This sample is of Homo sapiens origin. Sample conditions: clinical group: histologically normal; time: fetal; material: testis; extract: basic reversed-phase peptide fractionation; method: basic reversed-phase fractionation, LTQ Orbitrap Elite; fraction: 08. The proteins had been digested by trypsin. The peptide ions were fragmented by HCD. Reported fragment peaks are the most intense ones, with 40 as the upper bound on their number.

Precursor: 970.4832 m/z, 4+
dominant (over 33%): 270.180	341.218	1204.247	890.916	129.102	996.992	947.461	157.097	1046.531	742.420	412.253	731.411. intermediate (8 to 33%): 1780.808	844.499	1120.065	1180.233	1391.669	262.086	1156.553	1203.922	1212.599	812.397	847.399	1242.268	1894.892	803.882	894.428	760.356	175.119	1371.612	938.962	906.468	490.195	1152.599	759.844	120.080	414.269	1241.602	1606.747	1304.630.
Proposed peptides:
1. [+43.0058]-LIAASSRPNQASSEGQFVVLSSSQSEESDLGEGGKKR (0.99)
Molecular formula: C160H264N50O62; Calculated mass: 3877.9042 Da; Precursor error: -0.1 ppm; Backbone bonds with an ion: 19 of 36; Species: Homo sapiens; Residues the ladder does not order: S5-R7, P8-A11, S12-E14, G15-Q16, S23-Q24, E26-D29, G31-K36
Matched peaks: 270.18 -> b2 | 341.22 -> b3 | 1204.25 -> y35^3 M+1 | 890.92 -> y17^2 | 129.10 -> a1 | 996.99 -> y19^2 | 947.46 -> y18^2 | 157.10 -> b1 | 1046.53 -> y20^2 | 742.42 -> b7 | 412.25 -> b4 | 731.41 -> y7 | 1780.81 -> y17 | 844.50 -> y8 | 1120.07 -> y21^2 | 1180.23 -> y34^3 | 1391.67 -> y13 | 1156.55 -> y33^3 | 1203.92 -> y35^3 | 1212.60 -> y23^2 | 812.40 -> b16-NH3^2 | 847.40 -> y16^2 | 803.88 -> y15^2 | 894.43 -> b17^2 | 175.12 -> y1 | 1152.60 -> b11 | 120.08 -> immonium F | 1241.60 -> y36^3 | 1606.75 -> y15 | 1304.63 -> y12